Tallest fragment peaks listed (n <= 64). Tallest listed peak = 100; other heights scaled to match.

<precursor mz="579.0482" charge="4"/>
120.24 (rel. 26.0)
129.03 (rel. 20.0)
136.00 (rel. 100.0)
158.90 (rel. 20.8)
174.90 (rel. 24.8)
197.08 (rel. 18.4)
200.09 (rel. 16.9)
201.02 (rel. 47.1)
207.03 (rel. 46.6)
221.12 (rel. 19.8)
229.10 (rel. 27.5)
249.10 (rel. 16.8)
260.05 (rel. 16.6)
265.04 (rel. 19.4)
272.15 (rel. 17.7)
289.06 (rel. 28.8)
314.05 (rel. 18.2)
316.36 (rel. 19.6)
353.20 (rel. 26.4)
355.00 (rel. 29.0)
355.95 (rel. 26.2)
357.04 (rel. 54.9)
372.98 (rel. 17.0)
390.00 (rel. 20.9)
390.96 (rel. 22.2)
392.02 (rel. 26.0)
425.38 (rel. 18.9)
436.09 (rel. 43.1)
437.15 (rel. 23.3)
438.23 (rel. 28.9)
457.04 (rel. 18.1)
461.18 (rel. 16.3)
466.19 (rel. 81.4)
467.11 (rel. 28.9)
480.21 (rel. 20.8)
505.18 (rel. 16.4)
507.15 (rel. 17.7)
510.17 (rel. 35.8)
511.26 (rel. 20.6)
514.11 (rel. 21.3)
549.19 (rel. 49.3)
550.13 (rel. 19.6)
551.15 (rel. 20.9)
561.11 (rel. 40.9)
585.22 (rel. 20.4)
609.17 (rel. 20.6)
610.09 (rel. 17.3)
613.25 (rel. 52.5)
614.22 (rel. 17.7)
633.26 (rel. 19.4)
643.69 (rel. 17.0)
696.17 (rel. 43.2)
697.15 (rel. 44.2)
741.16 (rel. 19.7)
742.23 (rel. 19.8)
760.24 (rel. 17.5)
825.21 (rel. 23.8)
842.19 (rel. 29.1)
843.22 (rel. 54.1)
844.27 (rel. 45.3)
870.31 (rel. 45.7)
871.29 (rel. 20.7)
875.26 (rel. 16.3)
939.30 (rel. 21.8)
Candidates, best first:
1. RPVLFQEYLDIDQM[Oxidation]IFNR, confident
Elemental formula: C105H161N27O30S | Calculated mass: 2312.1623 Da | Share of listed intensity explained: 36% | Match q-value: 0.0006 | Source protein: Amine oxidase [copper-containing] 3 (AOC3, Q16853) | Residues: 169-186
Marked peaks: 129.03 -> a1 | 136.00 -> Imm-Y | 174.90 -> y1 | 289.06 -> y2 | 353.20 -> b3 | 436.09 -> y3 | 438.23 -> a4 | 466.19 -> b4 | 467.11 -> b4+i | 549.19 -> y4 | 550.13 -> y4+i | 613.25 -> b5 | 614.22 -> b5+i | 696.17 -> y5 | 870.31 -> b7 | 871.29 -> b7+i | 939.30 -> y7

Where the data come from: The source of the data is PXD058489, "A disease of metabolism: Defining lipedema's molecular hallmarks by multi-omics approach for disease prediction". organism=Homo sapiens. The sample: run type: fraction series; material: subcutaneous adipose tissue; fraction: gel slice 1. Proteolysis was carried out with trypsin. Note that the instrument was Orbitrap Fusion Lumos. Fragment tolerance: 0.5 m/z.